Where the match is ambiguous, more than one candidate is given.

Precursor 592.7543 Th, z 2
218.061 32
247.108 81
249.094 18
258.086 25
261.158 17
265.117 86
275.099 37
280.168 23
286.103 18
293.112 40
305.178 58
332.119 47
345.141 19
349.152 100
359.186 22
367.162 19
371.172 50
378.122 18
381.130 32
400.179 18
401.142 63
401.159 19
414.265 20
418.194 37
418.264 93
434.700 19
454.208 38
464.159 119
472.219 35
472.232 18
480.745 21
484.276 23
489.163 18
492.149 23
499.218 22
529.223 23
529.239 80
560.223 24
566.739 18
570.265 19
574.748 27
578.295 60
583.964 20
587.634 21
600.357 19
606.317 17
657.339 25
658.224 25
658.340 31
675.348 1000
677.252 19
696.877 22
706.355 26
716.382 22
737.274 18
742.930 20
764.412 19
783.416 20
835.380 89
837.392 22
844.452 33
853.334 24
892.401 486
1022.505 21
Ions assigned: y3 = 305.178; y4 = 418.264; y5 = 578.295; y6 = 675.348; y7 = 835.380; y7^2 = 418.194; y8 = 892.401; b2 = 293.112; y6-H2O = 657.339; b2-H2O = 275.099; b3-H2O = 332.119; b4-H2O = 492.149; a2 = 265.117; internal GC(cam) = 218.061; internal PC(cam)I = 371.172; internal PC(cam)IT = 472.219; internal PC(cam)ITG = 529.239
Candidate sequences: {"EYGC(cam)PC(cam)ITGK": 0.99}
Modifications: carbamidomethylation on C4 and carbamidomethylation on C6 | Error: -5.2 ppm | Cleavages seen: 6 of 9 | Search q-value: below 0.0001 | From protein: Elongation factor G, mitochondrial (GFM1, Q96RP9) | Protein positions: 511-520 | Taxon: Homo sapiens | Residues whose order the peaks leave open: E1-Y2, T8-K10

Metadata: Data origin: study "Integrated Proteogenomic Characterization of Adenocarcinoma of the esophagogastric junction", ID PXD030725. Taxonomy: Homo sapiens. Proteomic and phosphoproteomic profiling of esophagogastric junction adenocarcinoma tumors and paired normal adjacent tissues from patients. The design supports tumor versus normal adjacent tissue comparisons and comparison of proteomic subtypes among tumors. Sample details: material: esophagogastric junction tissue. Cleavage enzyme: trypsin. Instrument = autoflex.